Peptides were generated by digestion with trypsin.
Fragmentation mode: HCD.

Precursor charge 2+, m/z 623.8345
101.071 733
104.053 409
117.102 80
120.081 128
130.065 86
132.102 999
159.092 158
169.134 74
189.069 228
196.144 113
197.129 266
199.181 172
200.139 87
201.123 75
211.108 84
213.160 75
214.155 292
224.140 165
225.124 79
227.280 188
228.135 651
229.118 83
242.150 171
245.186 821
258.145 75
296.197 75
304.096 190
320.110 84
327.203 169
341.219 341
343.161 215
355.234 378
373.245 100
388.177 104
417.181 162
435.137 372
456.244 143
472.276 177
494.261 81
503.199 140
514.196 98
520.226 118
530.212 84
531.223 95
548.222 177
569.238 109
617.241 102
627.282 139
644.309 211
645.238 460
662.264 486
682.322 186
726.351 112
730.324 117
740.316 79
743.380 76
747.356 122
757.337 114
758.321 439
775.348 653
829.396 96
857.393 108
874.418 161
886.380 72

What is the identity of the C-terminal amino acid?
L/I (leucine or isoleucine).

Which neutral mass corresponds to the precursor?
The value is 1245.654 Da, the product of (m/z − 1.00728) and 2.

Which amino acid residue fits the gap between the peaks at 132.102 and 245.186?
A residue mass of 113.084, that of leucine or isoleucine (L/I), matches the observed gap of 113.084.

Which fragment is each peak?
132.102 → y1
245.186 → y2
373.245 → y3
189.069 → b2
320.110 → b3
435.137 → b4
548.222 → b5
662.264 → b6
775.348 → b7
874.418 → b8
355.234 → y3-H2O
530.212 → b5-H2O
645.238 → b6-NH3
757.337 → b7-H2O
758.321 → b7-NH3
857.393 → b8-NH3
520.226 → a5
747.356 → a7
200.139 → int(LN-CO)
201.123 → int(DL-CO)
213.160 → int(LV)
214.155 → int(QL-CO)
228.135 → int(LN)
229.118 → int(DL)
242.150 → int(QL)
304.096 → int(GMD)
327.203 → int(NLV)
341.219 → int(LNL)
343.161 → int(DLN)
417.181 → int(GMDL)
456.244 → int(DLNL)
101.071 → Imm-Q
104.053 → Imm-M

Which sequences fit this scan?
1. MGMDLNLVQLI | 99%

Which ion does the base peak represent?
It is y1 at m/z 132.102: the last residue (I), charge 1+.

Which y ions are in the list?
y1, y2 and y3.

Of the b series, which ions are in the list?
b2, b3, b4, b5, b6, b7 and b8.